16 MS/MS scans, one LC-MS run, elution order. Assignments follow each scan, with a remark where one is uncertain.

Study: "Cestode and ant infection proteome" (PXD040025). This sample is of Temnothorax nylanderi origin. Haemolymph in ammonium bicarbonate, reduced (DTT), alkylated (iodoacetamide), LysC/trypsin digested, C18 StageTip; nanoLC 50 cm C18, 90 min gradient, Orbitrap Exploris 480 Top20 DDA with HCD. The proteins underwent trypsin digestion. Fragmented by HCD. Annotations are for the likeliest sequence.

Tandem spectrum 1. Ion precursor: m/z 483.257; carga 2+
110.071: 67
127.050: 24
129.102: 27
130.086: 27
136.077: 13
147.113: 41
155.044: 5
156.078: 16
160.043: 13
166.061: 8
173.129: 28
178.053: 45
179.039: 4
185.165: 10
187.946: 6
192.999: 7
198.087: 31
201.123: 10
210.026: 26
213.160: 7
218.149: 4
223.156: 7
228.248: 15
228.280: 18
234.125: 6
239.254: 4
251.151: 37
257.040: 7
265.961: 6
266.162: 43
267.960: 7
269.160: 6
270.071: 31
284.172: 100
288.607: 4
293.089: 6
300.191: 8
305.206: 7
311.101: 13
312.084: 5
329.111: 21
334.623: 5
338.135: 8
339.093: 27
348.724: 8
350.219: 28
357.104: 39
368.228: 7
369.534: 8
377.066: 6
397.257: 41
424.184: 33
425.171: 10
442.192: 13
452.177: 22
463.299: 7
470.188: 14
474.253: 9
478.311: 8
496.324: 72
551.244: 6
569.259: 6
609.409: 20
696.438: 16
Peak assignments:
y2: 284.172
y4: 496.324
immonium H: 110.071
y2-18: 266.162
y1: 147.113
y3: 397.257
b4: 357.104
int(IH): 251.151
b3: 270.071
int(SL-28): 173.129
int(VIH): 350.219
y1-18: 129.102
b4-18: 339.093
y1-17: 130.086
a2: 127.050
b5-18: 452.177
a4: 329.111
y5: 609.409
y6: 696.438
b5: 470.188
a5: 442.192
int(SL): 201.123
int(LV-28): 185.165
parent-18^2: 474.253
y4-18: 478.311
int(SLV): 300.191
y6^2: 348.724
int(IH-28): 223.156
int(LVIH): 463.299
y5^2: 305.206
int(LV): 213.160
b6-18: 551.244
b6: 569.259
b2: 155.044
Match: D(-h2o)GDSLVIHK (0.75) / DGD(-h2o)SLVIHK (0.15)
These differ only in where the modification sits.

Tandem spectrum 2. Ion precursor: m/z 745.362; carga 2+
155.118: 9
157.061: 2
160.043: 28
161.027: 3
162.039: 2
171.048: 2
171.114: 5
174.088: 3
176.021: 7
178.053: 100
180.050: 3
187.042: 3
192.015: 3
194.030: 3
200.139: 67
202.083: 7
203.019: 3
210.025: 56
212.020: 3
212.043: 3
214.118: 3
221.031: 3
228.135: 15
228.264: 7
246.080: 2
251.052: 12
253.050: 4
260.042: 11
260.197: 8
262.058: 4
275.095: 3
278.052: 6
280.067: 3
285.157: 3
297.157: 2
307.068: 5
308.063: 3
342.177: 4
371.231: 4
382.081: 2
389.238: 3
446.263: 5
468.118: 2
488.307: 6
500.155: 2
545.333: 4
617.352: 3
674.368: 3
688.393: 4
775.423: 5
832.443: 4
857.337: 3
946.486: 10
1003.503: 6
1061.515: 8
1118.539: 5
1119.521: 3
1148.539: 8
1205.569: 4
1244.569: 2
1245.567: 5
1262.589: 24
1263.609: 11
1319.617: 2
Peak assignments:
a2: 200.139
y12: 1262.589
b2: 228.135
y9: 946.486
y11: 1148.539
y10: 1061.515
y2: 260.197
y4: 488.307
y12-17: 1245.567
y7: 775.423
y6: 688.393
y3-18: 371.231
b3: 342.177
y3: 389.238
y5: 617.352
y12-18: 1244.569
Match: (cam)-AVNSDGNSAEVELK (0.40) / anything else (0.60)

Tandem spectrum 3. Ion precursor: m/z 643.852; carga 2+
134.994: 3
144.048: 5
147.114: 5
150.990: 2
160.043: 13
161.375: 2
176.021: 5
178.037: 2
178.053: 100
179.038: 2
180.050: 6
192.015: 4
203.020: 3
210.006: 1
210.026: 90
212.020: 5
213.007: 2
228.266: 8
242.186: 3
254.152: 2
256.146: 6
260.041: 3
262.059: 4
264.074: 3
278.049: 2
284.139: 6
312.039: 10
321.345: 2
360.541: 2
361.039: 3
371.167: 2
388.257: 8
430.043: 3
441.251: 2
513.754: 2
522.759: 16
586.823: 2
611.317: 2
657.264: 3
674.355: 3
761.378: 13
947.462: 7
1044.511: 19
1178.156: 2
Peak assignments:
y10: 1044.511
y10^2: 522.759
y8: 761.378
y4: 388.257
y9: 947.462
y1: 147.114
y7: 674.355
b2: 242.186
y10-18^2: 513.754
Match: LKPWSNGDIGAK via the M+1 peak (0.99)
Chemical formula: C58H92N16O17

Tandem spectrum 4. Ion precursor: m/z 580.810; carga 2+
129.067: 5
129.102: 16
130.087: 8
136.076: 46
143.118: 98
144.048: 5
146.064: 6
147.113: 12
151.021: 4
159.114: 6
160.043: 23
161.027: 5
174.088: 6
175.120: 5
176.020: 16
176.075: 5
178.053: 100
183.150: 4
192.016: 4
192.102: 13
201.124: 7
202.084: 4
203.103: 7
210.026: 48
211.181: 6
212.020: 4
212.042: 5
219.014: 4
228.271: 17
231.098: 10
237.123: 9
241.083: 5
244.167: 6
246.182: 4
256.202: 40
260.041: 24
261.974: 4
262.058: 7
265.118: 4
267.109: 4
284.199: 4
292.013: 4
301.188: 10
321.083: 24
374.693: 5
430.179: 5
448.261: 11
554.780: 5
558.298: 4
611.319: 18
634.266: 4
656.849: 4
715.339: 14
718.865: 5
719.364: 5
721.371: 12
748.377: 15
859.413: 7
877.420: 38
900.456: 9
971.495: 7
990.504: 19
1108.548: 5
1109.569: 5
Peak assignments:
a1: 143.118
immonium Y: 136.076
a2: 256.202
y7: 877.420
y8: 990.504
y5: 611.319
y1-18: 129.102
y6: 748.377
y1: 147.113
y4: 448.261
y3: 301.188
y1-17: 130.087
y7-18: 859.413
y2: 244.167
y6^2: 374.693
b2: 284.199
Match: (cam)-LIEHYFGPK (0.85) / anything else (0.15)
Chemical formula: C56H81N13O14

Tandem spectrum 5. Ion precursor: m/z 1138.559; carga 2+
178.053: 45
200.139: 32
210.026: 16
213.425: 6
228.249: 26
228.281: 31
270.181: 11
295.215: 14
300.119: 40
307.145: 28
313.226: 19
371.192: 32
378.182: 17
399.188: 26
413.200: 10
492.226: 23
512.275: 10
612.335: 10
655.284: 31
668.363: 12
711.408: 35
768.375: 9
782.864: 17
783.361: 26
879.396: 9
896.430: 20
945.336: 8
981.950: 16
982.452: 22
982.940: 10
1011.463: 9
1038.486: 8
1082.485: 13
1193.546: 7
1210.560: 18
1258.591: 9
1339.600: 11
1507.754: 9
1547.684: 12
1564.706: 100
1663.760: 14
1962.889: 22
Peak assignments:
y13: 1564.706
int(PSD): 300.119
b7: 711.408
b2: 200.139
y5: 655.284
y2: 307.145
int(PSDV): 399.188
y13^2 M+1: 783.361
y4: 492.226
y17: 1962.889
y17^2 M+1: 982.452
y7: 896.430
b3: 313.226
y10: 1210.560
y13^2: 782.864
y3: 378.182
y17^2: 981.950
b3-18: 295.215
y14: 1663.760
y9: 1082.485
y13-17: 1547.684
y11: 1339.600
b6: 612.335
y8: 1011.463
y6: 768.375
y7-17: 879.396
b14: 1507.754
y18^2: 1038.486
y10-17: 1193.546
Match: AKLPSDVPQEQADQLYNAC(cam)K via the M+1 peak (0.99)
Chemical formula: C97H155N27O34S

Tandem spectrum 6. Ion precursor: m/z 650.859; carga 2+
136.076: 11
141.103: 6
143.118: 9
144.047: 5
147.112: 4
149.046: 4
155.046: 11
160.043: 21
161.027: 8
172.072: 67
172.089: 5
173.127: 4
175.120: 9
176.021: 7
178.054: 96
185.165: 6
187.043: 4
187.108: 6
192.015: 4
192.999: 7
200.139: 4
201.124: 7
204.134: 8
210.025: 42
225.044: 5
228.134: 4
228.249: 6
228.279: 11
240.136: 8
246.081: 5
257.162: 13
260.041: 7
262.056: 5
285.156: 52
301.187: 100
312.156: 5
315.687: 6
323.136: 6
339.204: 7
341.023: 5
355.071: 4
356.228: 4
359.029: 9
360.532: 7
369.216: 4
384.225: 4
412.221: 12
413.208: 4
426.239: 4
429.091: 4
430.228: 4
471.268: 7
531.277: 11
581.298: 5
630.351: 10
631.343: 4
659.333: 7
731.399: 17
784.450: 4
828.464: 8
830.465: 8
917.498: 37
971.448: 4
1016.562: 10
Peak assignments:
y2: 301.187
b2: 172.072
b3: 285.156
y8: 917.498
y6: 731.399
a3: 257.162
y3-18: 412.221
b2-17: 155.046
y4: 531.277
y9: 1016.562
y5: 630.351
y1: 204.134
y7: 830.465
int(VT): 201.124
y1-17: 187.108
a4: 356.228
y3-17: 413.208
int(VT-28): 173.127
int(NL-28): 200.139
y3: 430.228
b4: 384.225
int(NL): 228.134
Match: GNLVSVTVTEPK(cam) (0.75) / anything else (0.25)

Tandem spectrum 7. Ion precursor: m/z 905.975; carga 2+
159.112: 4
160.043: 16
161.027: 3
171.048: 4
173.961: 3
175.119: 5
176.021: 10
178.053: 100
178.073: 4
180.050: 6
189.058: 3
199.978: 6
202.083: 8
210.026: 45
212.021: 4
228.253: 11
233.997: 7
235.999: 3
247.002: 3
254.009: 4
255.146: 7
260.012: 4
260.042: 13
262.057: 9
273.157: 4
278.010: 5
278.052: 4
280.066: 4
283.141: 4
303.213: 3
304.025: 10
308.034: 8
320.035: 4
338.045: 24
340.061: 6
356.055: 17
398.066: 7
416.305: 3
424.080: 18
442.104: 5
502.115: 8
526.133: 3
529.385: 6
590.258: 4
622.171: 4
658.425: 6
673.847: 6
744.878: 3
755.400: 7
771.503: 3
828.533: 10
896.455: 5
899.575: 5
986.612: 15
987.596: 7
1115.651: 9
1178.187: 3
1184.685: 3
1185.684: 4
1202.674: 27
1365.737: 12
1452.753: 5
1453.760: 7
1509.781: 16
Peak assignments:
y11: 1202.674
y14: 1509.781
y9: 986.612
y12: 1365.737
y7: 828.533
y10: 1115.651
b3: 202.083
y14^2: 755.400
y13 M+1: 1453.760
y4: 529.385
y5: 658.425
y8: 899.575
parent-18^2: 896.455
y13: 1452.753
b4-18: 283.141
y11-18 M+1: 1185.684
b7-18: 590.258
y2: 303.213
y6: 771.503
y11-18: 1184.685
y3: 416.305
Match: GGSVGSYSESAGIEIIRK via the M+1 peak (0.99)
Chemical formula: C77H128N22O28

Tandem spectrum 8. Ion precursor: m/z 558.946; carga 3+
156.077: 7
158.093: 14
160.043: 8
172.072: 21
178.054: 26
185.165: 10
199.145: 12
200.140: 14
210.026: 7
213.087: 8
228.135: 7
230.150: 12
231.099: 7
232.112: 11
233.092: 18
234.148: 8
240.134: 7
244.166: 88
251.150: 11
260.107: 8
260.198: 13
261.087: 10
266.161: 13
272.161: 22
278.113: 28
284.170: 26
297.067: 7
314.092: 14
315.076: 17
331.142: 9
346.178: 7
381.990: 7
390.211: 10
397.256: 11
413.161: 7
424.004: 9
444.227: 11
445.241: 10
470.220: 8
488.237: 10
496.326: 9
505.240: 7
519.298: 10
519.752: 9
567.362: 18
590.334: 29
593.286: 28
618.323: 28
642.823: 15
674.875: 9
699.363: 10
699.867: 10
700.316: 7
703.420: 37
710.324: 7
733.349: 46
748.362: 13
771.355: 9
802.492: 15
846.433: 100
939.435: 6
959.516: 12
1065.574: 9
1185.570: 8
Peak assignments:
y10^2: 593.286
b2: 278.113
y11^2: 642.823
y12^2 M+1: 699.867
y12^2: 699.363
b2-17: 261.087
y9^2: 519.752
y8^2: 470.220
y10: 1185.570
y2: 234.148
b2-18: 260.107
y8: 939.435
Match: YNLVFVH(cam)GPDQNSK (0.30) / YNLVFVHGPD(cam)QNSK (0.05) / anything else (0.65)
These differ only in where the modification sits.

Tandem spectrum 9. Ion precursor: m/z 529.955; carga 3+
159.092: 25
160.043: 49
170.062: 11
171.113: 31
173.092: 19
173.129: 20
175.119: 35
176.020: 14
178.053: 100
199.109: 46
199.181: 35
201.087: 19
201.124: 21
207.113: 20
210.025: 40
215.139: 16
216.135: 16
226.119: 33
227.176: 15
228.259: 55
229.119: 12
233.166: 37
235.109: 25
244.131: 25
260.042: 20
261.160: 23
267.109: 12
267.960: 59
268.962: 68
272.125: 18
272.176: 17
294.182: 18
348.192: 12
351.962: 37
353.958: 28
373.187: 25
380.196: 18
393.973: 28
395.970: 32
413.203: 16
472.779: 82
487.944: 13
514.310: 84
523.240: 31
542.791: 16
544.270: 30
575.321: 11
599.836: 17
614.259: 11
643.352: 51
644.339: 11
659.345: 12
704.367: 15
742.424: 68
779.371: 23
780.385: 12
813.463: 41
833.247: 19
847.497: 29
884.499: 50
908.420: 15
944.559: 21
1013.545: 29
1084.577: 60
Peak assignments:
y4: 514.310
y6: 742.424
y10: 1084.577
y5: 643.352
y8: 884.499
y7: 813.463
y1: 175.119
b2-18: 226.119
y9: 1013.545
b2: 244.131
b3-18: 373.187
int(AEA): 272.125
y10^2: 542.791
a2: 216.135
b6: 704.367
int(SFI): 348.192
b5: 575.321
Match: (cam)-VSFIAEAAVEPNKR (0.65) / anything else (0.35)

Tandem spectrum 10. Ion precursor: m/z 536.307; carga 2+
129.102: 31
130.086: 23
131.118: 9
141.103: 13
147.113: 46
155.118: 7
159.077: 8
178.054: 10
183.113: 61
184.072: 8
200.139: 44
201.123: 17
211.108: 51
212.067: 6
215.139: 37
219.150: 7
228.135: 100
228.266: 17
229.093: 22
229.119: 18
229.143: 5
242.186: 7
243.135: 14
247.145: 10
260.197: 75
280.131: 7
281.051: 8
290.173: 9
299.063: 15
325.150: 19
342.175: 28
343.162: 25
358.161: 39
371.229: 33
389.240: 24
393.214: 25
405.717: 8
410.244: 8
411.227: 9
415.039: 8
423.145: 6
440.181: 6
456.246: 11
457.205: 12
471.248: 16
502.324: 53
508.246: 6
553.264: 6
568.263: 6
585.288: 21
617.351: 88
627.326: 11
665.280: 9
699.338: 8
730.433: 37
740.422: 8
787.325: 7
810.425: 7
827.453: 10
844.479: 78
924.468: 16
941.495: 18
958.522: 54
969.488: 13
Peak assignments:
b2: 228.135
y5: 617.351
y7: 844.479
y2: 260.197
y8: 958.522
y4: 502.324
b2-17: 211.108
y1: 147.113
a2: 200.139
int(DLE): 358.161
y6: 730.433
int(LE-28): 215.139
y3-18: 371.229
y1-18: 129.102
b3: 342.175
int(NID): 343.162
y3: 389.240
y1-17: 130.086
int(NN): 229.093
b3-17: 325.150
y8-17: 941.495
int(ID): 229.119
int(ID-28): 201.123
y8-17^2: 471.248
int(LE): 243.135
int(NNID): 457.205
int(NIDL): 456.246
y7-17: 827.453
y2-18: 242.186
b5-17: 553.264
Match: LNNIDLELK (0.99)
Chemical formula: C47H82N12O16

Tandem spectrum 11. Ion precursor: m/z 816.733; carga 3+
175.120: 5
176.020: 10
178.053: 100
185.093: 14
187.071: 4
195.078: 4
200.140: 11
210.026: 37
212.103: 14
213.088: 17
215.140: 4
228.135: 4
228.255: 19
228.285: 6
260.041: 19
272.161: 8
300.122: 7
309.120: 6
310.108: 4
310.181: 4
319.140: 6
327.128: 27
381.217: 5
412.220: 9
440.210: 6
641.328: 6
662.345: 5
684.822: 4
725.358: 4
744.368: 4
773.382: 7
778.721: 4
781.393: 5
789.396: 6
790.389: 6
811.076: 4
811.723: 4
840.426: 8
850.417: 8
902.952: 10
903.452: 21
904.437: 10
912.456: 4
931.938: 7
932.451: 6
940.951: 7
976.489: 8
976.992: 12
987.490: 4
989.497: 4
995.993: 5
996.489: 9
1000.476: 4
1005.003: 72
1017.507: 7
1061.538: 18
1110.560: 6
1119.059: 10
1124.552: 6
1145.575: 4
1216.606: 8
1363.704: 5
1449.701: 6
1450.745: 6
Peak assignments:
y16^2: 1005.003
b3: 327.128
y17^2: 1061.538
b2: 213.088
a2: 185.093
y15^2 M+1: 976.992
b15^2: 904.437
y14^2: 902.952
y16-17^2: 996.489
a4: 412.220
y9-17: 1216.606
y15^2: 976.489
b3-18: 309.120
y5: 641.328
b4: 440.210
y11: 1449.701
int(GFN): 319.140
y12^2: 789.396
y16-18^2: 995.993
y3: 381.217
b2-18: 195.078
y11^2: 725.358
y2: 310.181
parent-17^3: 811.076
b3-17: 310.108
Match: DPNIGFNIQSEIH(cam)REPYAYK (0.30) / DPNIGFNIQSEIHRE(cam)PYAYK (0.05) / anything else (0.65)
These differ only in where the modification sits.

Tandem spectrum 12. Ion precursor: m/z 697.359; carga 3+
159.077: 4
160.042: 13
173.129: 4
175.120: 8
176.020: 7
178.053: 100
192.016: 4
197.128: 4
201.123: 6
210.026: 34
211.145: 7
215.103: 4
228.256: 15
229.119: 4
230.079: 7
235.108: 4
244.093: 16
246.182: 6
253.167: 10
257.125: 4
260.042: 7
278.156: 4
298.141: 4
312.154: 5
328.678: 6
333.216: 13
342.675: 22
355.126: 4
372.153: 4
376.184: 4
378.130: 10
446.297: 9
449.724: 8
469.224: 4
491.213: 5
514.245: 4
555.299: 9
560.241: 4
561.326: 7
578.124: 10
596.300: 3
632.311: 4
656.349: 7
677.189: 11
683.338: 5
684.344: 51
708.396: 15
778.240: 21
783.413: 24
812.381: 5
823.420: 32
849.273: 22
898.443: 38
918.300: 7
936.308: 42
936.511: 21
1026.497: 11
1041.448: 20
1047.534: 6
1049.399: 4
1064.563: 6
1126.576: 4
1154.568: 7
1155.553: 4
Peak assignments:
b5: 684.344
b7: 898.443
y7: 823.420
b6: 783.413
b5^2: 342.675
y8: 936.511
y6: 708.396
y3: 333.216
b8: 1026.497
int(DFD): 378.130
y4: 446.297
b4: 555.299
b7^2: 449.724
y5: 561.326
a5: 656.349
b9: 1154.568
y9-17: 1047.534
y9: 1064.563
y2: 246.182
int(LDFD): 491.213
int(DQQ): 372.153
b4^2: 278.156
Match: (cam)-LRNNEVDQQLDFDLSVK (0.60) / anything else (0.40)

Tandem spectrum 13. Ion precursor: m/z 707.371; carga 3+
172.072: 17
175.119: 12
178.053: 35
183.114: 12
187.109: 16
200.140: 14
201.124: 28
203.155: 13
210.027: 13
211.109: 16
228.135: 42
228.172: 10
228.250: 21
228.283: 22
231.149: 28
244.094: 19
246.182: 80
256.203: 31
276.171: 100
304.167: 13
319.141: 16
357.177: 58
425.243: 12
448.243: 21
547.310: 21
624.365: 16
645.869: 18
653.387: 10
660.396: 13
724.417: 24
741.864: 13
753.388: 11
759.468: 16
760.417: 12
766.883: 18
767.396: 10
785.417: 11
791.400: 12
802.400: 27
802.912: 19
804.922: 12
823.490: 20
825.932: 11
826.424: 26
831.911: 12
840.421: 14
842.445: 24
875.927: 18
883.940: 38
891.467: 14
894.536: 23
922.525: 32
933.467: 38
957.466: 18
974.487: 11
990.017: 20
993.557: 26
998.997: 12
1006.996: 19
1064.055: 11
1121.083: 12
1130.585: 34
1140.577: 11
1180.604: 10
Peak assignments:
b3: 357.177
b2: 228.135
y6: 724.417
y8: 894.536
y7: 823.490
y12^2: 645.869
b2-17: 211.109
a2: 200.140
y14^2: 760.417
y1: 175.119
y15^2: 825.932
y5: 653.387
Match: LNEIMNDGPELAVAHK(carb)VAR (0.85) / anything else (0.15)
Chemical formula: C90H150N28O29S

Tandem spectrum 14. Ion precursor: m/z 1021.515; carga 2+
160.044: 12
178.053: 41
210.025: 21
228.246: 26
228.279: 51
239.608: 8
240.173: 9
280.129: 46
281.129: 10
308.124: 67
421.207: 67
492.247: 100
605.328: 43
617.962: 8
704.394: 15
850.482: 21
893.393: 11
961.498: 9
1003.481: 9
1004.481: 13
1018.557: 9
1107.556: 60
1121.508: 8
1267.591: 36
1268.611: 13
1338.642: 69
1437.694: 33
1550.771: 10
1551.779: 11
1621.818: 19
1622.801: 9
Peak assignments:
b4: 492.247
y12: 1338.642
b3: 421.207
b2: 308.124
y10: 1107.556
a2: 280.129
b5: 605.328
y11: 1267.591
y13: 1437.694
y8: 850.482
y15: 1621.818
b6: 704.394
y14 M+1: 1551.779
y14: 1550.771
Match: (cam)-SYLALVAC(cam)PC(cam)PHVAEGLK (0.35) / anything else (0.65)

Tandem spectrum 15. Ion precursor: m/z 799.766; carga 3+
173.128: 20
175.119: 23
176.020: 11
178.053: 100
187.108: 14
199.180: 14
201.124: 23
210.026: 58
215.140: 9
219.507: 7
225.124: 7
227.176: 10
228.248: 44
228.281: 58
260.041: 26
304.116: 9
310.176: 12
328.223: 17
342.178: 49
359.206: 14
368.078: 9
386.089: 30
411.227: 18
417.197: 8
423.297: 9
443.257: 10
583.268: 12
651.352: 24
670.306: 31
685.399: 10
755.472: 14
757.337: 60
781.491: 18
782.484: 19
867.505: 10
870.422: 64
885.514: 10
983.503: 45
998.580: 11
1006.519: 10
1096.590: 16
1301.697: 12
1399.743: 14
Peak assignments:
y8: 870.422
y7: 757.337
y9: 983.503
y6: 670.306
b11^2: 651.352
y3: 411.227
y10: 1096.590
y2: 310.176
y5: 583.268
b11: 1301.697
b8: 998.580
b7-18: 867.505
b3: 443.257
b7: 885.514
int(SSE): 304.116
int(ISSE): 417.197
Match: (cam)-KKEELISISSEILLSSGDTYK (0.40) / KKEE(cam)LISISSEILLSSGDTYK (0.15) / KKE(cam)ELISISSEILLSSGDTYK (0.05) / anything else (0.40)
These differ only in where the modification sits.

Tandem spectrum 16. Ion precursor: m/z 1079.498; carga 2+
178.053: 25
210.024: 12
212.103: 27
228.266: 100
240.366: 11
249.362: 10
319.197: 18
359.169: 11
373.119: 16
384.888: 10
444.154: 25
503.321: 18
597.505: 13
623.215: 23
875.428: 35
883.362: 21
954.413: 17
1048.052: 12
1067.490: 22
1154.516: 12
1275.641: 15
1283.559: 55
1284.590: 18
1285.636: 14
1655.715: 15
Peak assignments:
b12: 1283.559
y8: 875.428
int(PC(cam)DA): 444.154
b6: 623.215
b10: 1067.490
b8: 883.362
y3: 319.197
y5: 503.321
b9: 954.413
int(PC(cam)D): 373.119
y12: 1275.641
b11: 1154.516
Match: M(ox)SSFGD(-h2o)FIALSEPC(cam)DAITAK (0.15) / M(ox)S(-h2o)SFGDFIALSEPC(cam)DAITAK (0.10) / M(ox)SS(-h2o)FGDFIALSEPC(cam)DAITAK (0.10) / anything else (0.65)
These differ only in where the modification sits.